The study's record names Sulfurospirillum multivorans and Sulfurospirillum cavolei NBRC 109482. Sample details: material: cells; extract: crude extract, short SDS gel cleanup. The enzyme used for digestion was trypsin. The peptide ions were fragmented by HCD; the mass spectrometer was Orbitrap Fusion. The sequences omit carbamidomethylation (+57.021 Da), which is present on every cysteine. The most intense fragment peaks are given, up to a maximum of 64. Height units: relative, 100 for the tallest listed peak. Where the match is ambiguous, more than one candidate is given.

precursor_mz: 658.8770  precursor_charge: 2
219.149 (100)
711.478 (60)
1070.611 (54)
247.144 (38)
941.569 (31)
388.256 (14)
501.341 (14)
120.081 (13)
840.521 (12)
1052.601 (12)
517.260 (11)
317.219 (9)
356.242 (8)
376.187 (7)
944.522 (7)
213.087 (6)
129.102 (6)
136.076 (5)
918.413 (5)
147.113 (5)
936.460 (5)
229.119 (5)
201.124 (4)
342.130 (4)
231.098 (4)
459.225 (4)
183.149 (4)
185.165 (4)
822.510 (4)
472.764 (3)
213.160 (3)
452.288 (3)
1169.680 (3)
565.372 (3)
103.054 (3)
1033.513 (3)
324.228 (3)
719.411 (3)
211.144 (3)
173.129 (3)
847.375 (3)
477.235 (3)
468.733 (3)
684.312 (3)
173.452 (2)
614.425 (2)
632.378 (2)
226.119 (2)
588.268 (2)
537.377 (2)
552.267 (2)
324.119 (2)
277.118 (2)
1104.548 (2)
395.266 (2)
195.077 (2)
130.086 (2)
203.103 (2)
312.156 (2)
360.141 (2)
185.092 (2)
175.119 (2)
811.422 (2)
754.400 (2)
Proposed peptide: FVETEPILAGLK
Confidence in the match: moderate, 70%
Runners-up: FVETEPLLAGLK (very weak, 30%)
These differ only by I and L, which have the same mass.
Assignments for the leading candidate:
mz,ion
120.08,imm(F)
129.10,y1-18
130.09,y1-17
147.11,y1
183.15,int(PI-28)
201.12,int(VE-28)
203.10,int(ET-28)
211.14,int(PI)
213.09,int(ET-18)
219.15,a2
229.12,int(VE)
231.10,int(ET)
247.14,b2
317.22,y3
324.23,int(PIL)
342.13,int(ETE-18)
356.24,y7^2
360.14,int(ETE)
376.19,b3
388.26,y4
395.27,int(PILA)
452.29,int(PILAG)
459.23,b4-18
477.24,b4
501.34,y5
565.37,int(PILAGL)
588.27,b5-18
614.43,y6
711.48,y7
822.51,y8-18
840.52,y8
941.57,y9
1052.60,y10-18
1070.61,y10
1169.68,y11